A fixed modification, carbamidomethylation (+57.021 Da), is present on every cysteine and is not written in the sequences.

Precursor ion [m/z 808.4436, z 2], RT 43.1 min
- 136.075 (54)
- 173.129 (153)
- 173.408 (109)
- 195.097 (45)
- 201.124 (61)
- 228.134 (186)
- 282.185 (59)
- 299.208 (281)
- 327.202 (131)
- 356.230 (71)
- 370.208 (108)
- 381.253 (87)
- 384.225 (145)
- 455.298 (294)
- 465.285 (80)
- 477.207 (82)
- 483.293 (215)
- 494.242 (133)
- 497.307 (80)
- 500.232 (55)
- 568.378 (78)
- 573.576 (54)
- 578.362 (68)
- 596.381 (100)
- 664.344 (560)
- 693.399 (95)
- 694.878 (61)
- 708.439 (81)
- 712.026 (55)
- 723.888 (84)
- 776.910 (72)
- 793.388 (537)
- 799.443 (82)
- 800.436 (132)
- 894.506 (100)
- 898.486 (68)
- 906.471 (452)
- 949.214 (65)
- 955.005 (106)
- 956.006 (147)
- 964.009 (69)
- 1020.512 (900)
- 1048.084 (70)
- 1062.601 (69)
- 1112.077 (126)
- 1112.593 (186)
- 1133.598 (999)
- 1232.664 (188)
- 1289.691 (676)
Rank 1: LGGVGVLNLEGLW[Dioxidation]TR - 0.85
Molecular formula: C72H118N20O22
Mass error: -0.2 ppm
Explained intensity: 73%
Backbone bonds with an ion: 9 of 14
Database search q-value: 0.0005
Residues the ladder does not order: L1-G3, G11-L12, W13-R15
Peaks accounted for: {"494.242": "y3", "664.344": "y5", "793.388": "y6", "906.471": "y7", "1020.512": "y8", "1133.598": "y9", "1232.664": "y10", "1289.691": "y11", "694.878": "y12++", "228.134": "b3", "327.202": "b4", "384.225": "b5", "483.293": "b6", "596.381": "b7", "477.207": "y3-NH3", "465.285": "b6-H2O", "578.362": "b7-H2O", "693.399": "b8-NH3", "299.208": "a4", "356.230": "a5", "455.298": "a6", "799.443": "prec-H2O++"}

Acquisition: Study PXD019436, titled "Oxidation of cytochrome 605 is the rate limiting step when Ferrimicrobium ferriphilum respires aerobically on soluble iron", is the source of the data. Source organism: Ferrimicrobium acidiphilum DSM 19497. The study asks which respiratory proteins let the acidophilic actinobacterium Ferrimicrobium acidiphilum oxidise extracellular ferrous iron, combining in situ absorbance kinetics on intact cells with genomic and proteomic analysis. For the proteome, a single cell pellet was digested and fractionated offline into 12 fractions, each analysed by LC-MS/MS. Conditions of this sample: strain: DSM 19497; material: cells. The enzyme used for digestion was trypsin. For these measurements the instrument was Orbitrap Fusion and fragmentation was done by HCD.